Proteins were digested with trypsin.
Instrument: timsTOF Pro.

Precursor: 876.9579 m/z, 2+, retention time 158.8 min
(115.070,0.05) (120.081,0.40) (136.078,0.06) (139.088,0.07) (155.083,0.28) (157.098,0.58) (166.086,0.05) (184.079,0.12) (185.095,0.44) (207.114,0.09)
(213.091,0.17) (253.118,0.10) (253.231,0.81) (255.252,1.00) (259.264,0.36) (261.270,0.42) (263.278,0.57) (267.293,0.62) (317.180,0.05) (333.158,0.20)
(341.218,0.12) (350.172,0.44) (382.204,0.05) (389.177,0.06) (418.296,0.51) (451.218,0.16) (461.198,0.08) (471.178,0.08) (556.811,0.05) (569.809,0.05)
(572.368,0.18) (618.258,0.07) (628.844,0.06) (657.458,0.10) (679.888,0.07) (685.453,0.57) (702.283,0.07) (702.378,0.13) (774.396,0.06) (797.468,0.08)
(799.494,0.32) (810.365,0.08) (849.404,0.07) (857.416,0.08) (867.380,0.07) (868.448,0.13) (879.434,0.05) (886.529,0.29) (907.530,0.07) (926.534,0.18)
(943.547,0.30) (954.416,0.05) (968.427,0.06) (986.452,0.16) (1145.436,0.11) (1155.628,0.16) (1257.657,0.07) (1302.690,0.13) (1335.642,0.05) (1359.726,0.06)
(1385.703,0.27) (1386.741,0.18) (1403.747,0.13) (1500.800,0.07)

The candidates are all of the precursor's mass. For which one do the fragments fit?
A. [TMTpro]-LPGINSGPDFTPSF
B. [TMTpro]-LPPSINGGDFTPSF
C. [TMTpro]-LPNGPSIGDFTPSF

Option: A; peptide: [TMTpro]-LPGINSGPDFTPSF. Looking at matched b and y ions, we get 17 for A, 10 for B and 10 for C.

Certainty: 99%
Peak assignments:
  120.081 F immonium
  166.086 y1
  253.118 y2
  350.172 y3
  382.204 internal-PGIN
  418.296 b1
  451.218 y4
  461.198 internal-PDFT
  572.368 b3
  657.458 a4
  685.453 b4
  799.494 b5
  810.365 y7
  867.380 y8
  868.448 precursor-NH3++
  886.529 b6
  926.534 b7-NH3
  943.547 b7
  954.416 y9
  1155.628 b9
  1302.690 b10
  1403.747 b11
  1500.800 b12